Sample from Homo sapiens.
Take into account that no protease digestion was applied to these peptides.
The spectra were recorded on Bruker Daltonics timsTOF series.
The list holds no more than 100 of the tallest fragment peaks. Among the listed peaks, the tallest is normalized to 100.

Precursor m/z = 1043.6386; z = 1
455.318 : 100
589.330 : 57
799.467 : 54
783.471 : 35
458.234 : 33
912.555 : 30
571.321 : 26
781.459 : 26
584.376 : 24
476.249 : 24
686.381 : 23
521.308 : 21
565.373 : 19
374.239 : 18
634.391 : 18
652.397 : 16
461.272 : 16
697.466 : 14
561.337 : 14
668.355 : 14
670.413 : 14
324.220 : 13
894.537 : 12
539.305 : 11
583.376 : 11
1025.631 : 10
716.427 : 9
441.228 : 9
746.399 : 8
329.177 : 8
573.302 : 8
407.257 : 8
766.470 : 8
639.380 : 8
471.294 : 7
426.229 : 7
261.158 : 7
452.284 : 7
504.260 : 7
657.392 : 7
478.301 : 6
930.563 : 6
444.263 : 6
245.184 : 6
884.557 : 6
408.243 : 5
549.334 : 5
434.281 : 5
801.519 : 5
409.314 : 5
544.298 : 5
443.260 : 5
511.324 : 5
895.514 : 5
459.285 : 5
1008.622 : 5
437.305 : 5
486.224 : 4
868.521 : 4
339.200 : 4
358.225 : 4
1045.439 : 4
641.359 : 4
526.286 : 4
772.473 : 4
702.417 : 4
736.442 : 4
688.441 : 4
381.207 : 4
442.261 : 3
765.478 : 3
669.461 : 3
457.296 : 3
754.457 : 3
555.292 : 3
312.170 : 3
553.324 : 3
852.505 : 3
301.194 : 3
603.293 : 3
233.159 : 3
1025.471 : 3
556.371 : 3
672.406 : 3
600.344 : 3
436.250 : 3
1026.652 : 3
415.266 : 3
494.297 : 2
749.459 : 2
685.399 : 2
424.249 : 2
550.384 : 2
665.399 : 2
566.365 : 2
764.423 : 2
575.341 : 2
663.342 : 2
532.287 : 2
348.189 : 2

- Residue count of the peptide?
  Residue count: 9.

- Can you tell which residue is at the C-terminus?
  That is leucine or isoleucine (L/I).

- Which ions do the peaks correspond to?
  - a2, 233.159
- y2, 245.184
- b2, 261.158
- int(PIL), 324.220
- int(LSQ), 329.177
- int(QPI), 339.200
- int(FLS), 348.189
- b3, 374.239
- int(LSQP), 426.229
- y4-18, 437.305
- b4-18, 443.260
- int(QPIL), 452.284
- y4, 455.318
- b4, 461.272
- int(FLSQ), 476.249
- a5, 561.337
- b5-18, 571.321
- y5, 583.376
- b5, 589.330
- y6-18, 652.397
- y6, 670.413
- b6, 686.381
- y7-18, 765.478
- y7-17, 766.470
- b7-18, 781.459
- b7, 799.467
- a8, 884.557
- b8-18, 894.537
- b8-17, 895.514
- b8, 912.555
- y8, 930.563
- parent-18, 1025.631

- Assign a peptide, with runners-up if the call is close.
  IFLSQPILL
Conf.: secure

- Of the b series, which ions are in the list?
  b2, b3, b4, b5, b6, b7 and b8.

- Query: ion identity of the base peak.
  That peak, m/z 455.318, is y4: the last 4 residues (PILL), charge 1+.